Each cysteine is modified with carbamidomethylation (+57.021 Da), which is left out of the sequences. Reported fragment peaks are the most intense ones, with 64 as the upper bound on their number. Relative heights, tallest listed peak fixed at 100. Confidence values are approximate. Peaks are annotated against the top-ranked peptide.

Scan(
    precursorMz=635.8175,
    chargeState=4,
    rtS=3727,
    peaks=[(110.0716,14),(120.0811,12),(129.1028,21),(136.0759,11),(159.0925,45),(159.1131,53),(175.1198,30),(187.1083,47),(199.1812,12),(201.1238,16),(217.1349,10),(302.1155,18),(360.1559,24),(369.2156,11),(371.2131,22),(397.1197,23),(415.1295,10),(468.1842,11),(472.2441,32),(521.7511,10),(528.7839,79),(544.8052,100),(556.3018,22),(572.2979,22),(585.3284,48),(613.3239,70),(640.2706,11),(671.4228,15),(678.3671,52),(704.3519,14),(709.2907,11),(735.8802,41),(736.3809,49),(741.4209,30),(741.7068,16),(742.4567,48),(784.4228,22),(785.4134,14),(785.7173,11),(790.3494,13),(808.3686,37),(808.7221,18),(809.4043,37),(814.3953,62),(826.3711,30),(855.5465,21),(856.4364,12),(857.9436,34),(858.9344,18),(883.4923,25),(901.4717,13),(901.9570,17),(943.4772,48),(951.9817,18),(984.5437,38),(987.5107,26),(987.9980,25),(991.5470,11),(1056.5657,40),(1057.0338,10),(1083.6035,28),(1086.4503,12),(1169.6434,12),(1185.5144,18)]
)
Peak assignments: 175.12 y1 | 556.30 y4 | 613.32 y5 | 741.42 y6 | 371.21 y6(2+) | 856.44 y7 | 943.48 y8 | 472.24 y8(2+) | 1056.57 y9 | 528.78 y9(2+) | 1169.64 y10 | 585.33 y10(2+) | 678.37 y11(2+) | 735.88 y12(2+) | 857.94 y14(2+) | 572.30 y14(3+) | 951.98 y16(2+) | 987.51 y17(2+) | 704.35 y18(3+) | 814.40 y21(3+) | 187.11 b2 | 826.37 b8 | 1185.51 b11 | 808.37 b8-H2O | 159.11 a2 | 201.12 int(LS) | 302.12 int(DW) | 360.16 int(PFD) | 468.18 int(SDQH) | 110.07 imm(H) | 120.08 imm(F) | 159.09 imm(W) | 736.38 y12(2+) M+1
Leading candidate: VSDQHATSPFDWLLSDKGPFHR [99%]
Modified residues: none; Error: +6.5 ppm; Intensity explained: 63%; Bond coverage: 16 of 21; Protein: BMP/retinoic acid-inducible neural-specific protein 3 (BRINP3, Q76B58); Residues: 35-56

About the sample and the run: This sample is of Homo sapiens origin. The fragmentation method was HCD.